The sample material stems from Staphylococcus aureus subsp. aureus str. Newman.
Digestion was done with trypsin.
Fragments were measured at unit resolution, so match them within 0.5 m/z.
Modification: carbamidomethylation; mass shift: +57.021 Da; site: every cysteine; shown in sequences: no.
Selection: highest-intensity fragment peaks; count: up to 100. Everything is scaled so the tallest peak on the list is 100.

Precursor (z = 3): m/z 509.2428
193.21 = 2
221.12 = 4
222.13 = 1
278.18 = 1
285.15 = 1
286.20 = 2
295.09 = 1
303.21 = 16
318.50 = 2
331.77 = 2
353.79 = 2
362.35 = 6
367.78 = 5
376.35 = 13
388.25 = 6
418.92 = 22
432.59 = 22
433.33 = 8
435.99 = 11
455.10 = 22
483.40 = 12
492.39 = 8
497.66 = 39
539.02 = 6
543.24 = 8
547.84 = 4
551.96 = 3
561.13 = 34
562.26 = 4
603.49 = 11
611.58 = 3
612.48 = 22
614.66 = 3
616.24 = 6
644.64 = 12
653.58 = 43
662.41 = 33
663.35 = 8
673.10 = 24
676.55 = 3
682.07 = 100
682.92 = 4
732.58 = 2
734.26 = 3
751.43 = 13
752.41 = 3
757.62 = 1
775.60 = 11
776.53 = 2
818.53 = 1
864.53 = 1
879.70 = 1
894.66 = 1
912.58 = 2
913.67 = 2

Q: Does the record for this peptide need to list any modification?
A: No modification to report.

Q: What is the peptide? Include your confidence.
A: YGGQHAHLTEEQR
P(correct): 99%
Close rivals: none found

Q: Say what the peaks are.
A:
221.12	b2
286.20	y2-NH3
303.21	y2
331.77	y5 2+
376.35	b7 2+
432.59	b8 2+ or y3
435.99	y11 3+
455.10	y12 3+
483.40	b9 2+ or y8-H2O 2+
492.39	y8 2+
539.02	b10-H2O 2+
547.84	b10 2+
551.96	y9-H2O 2+
561.13	y9 2+ or y4
603.49	b11-H2O 2+
612.48	b11 2+
644.64	y11-H2O 2+
653.58	y11 2+
662.41	y5
663.35	y5 M+1
673.10	y12-H2O 2+
676.55	b12 2+
682.07	y12 2+
751.43	b7
752.41	b7 M+1
775.60	y6
776.53	y6 M+1
864.53	b8
912.58	y7
913.67	y7 M+1

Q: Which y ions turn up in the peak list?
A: y2, y5, y6, y7, y8, y11 and y12.

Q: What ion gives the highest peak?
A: m/z 682.07 is labelled y12 2+, which refers to the last 12 residues (GGQHAHLTEEQR), charge 2+.